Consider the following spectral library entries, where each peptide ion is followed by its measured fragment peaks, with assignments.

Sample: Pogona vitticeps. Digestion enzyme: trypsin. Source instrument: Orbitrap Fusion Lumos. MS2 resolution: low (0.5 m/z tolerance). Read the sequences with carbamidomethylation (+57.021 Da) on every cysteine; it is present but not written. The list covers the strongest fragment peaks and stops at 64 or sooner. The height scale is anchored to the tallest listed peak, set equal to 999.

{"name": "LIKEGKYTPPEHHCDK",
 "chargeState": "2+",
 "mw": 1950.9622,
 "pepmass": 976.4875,
 "peak_mz": [484.37, 559.32, 669.45, 696.37, 707.48, 717.64, 734.54, 739.31, 770.16, 774.62, 777.52, 790.44, 799.54, 803.60, 807.52, 811.35, 814.48, 817.55, 828.75, 832.59, 839.49, 841.47, 846.19, 854.36, 863.62, 871.85, 873.30, 875.29, 879.44, 883.42, 888.52, 892.42, 894.55, 897.52, 903.71, 912.62, 915.56, 917.47, 920.27, 922.41, 927.23, 931.03, 933.60, 935.98, 939.33, 941.65, 944.24, 948.15, 952.34, 954.29, 958.39, 967.68, 1001.44, 1019.48, 1102.55, 1120.47, 1136.53, 1163.73, 1256.74, 1283.54, 1393.74, 1411.70, 1468.69, 1597.82],
 "intensity": [160, 145, 118, 155, 104, 96, 86, 97, 128, 104, 258, 105, 159, 84, 97, 100, 194, 133, 116, 183, 147, 89, 139, 150, 350, 87, 143, 96, 90, 125, 118, 161, 100, 117, 418, 250, 182, 89, 119, 191, 184, 146, 400, 171, 115, 90, 277, 97, 131, 114, 268, 595, 132, 999, 95, 331, 86, 104, 112, 409, 196, 94, 349, 197],
 "ann": ["b4", "y4", "b6", "y5", "", "", "", "", "", "", "", "", "y13²⁺", "", "", "", "b7-H2O", "", "", "b7", "", "", "", "", "y14²⁺", "", "", "", "", "", "", "", "", "", "b15²⁺", "", "b8-H2O", "", "y15²⁺", "y7", "", "", "b8", "", "", "", "", "", "", "", "", "prec-H2O²⁺", "y8-H2O", "y8", "y9-H2O", "y9", "", "", "b11", "y10", "b12", "y11", "y12", "y13"]}
Match probability: 99%

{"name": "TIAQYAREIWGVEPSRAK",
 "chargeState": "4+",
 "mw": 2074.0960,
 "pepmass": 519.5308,
 "peak_mz": [159.09, 167.05, 187.12, 215.20, 221.07, 223.13, 238.95, 279.88, 281.08, 282.02, 297.09, 298.98, 300.11, 335.15, 340.98, 344.92, 355.09, 358.93, 363.11, 402.76, 404.94, 405.89, 409.04, 413.01, 415.06, 416.12, 422.48, 429.04, 430.14, 432.07, 443.09, 451.97, 461.45, 465.04, 474.05, 482.86, 483.98, 488.97, 492.04, 501.00, 502.00, 503.07, 504.02, 509.83, 515.41, 536.64, 538.07, 558.37, 591.48, 605.42, 612.55, 621.27, 645.55, 687.43, 721.73, 749.74, 786.49, 823.09, 831.63, 832.50, 843.46, 1018.55, 1029.55, 1075.53],
 "intensity": [18, 51, 128, 27, 95, 58, 45, 30, 562, 31, 26, 999, 75, 27, 63, 110, 24, 189, 21, 31, 25, 18, 19, 20, 587, 69, 38, 32, 20, 28, 20, 22, 21, 20, 20, 42, 20, 18, 20, 88, 45, 116, 22, 31, 31, 17, 45, 146, 24, 23, 37, 138, 27, 67, 24, 29, 17, 20, 151, 39, 58, 28, 18, 61],
 "ann": ["immonium W", "", "a2", "b2", "", "", "", "", "", "", "", "", "", "", "", "", "", "", "", "b7²⁺", "", "", "", "", "", "", "", "", "", "", "", "", "y4", "", "", "", "", "", "", "", "", "", "", "", "", "", "", "y5", "", "", "", "y16³⁺", "b11²⁺", "y6", "", "", "", "", "y14²⁺", "", "y8", "", "", ""]}
Match probability: 99%